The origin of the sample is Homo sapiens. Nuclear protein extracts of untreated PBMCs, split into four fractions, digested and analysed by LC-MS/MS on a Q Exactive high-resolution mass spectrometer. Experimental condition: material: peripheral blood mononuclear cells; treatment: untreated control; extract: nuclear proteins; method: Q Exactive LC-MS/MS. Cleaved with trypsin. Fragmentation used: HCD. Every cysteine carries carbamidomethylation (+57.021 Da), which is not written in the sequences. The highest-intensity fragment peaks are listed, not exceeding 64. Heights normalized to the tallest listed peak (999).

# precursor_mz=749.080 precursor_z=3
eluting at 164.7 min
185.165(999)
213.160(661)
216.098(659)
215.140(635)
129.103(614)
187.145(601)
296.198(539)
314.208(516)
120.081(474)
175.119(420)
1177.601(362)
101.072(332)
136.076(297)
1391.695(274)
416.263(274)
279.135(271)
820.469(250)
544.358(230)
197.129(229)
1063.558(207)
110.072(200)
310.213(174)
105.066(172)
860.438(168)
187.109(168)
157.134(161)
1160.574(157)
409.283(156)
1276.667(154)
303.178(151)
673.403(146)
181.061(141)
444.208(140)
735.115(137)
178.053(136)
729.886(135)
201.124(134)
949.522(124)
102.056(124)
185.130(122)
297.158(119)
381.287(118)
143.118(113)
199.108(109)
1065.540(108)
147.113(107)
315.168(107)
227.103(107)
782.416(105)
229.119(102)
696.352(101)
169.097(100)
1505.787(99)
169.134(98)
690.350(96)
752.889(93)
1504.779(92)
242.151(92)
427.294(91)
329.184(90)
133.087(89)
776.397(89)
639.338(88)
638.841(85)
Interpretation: VLTLVSQIDVNNEFEKLQR
Conf.: 99%
PTMs: none | Molecular formula: C99H165N27O32 | Protein: Nuclear pore complex protein Nup205 (NUP205, Q92621) | Protein positions: 186-204 | Protein's organism: Homo sapiens
Matched peaks: 185.165 = a2 | 213.160 = b2 | 216.098 = SQ internal | 215.140 = LT internal | 187.145 = LT-CO internal | 296.198 = b3-H2O | 314.208 = b3 | 120.081 = imm F | 175.119 = y1 | 1177.601 = y9 | 101.072 = imm Q | 1391.695 = y11 | 416.263 = y3 | 820.469 = y6 | 544.358 = y4 | 197.129 = LT-H2O internal | 1063.558 = y8 | 860.438 = y14^2 | 187.109 = VS internal | 1160.574 = y9-NH3 | 409.283 = b4-H2O | 1276.667 = y10 | 303.178 = y2 | 673.403 = y5 | 444.208 = SQID internal | 201.124 = ID-CO internal | 102.056 = imm E | 297.158 = VSQ-H2O internal | 315.168 = VSQ internal | 229.119 = ID internal | 696.352 = y11^2 | 169.097 = VS-H2O internal | 1505.787 = y12 13C | 752.889 = y12^2 | 1504.779 = y12 | 242.151 = QI internal | 427.294 = b4 | 329.184 = SQI internal | 639.338 = y10^2 13C | 638.841 = y10^2